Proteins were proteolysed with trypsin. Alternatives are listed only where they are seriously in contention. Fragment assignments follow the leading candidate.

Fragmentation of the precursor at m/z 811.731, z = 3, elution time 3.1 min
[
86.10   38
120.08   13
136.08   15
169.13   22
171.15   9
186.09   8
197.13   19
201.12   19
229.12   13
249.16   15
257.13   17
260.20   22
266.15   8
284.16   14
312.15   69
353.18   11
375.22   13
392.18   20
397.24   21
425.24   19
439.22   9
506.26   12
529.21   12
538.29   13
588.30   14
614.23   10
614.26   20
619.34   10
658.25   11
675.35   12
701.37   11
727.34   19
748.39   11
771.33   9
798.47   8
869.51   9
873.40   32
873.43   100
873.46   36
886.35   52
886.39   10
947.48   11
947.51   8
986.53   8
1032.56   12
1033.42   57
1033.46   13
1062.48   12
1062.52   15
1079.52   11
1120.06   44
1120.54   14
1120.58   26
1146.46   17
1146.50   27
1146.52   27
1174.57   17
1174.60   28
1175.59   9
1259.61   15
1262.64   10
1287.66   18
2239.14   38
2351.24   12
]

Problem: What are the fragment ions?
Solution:
| m/z | ion |
|---|---|
| 260.20 | y2+ +LK |
| 375.22 | y3+ +D |
| 538.29 | y4+ +Y |
| 675.35 | y5+ +H |
| 873.43 | y7+ +PT |
| 986.53 | y8+ +I |
| 1174.60 | y10+ +ST |
| 529.21 | b4+ |
| 658.25 | b5+ +E |
| 771.33 | b6+ +L |
| 886.35 | b7+ +D |
| 1033.42 | b8+ +F |
| 1146.52 | b9+ +I |
| 1259.61 | b10+ +I |
| 392.18 | YDL internal |
| 614.26 | PTHYD internal |
| 727.34 | PTHYDL internal |
| 136.08 | imm. Y |

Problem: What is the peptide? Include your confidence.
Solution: [Gln->pyro-Glu]-QC[Carbamidomethyl]KEELDFIISTIPTHYDLK
Assignment confidence: high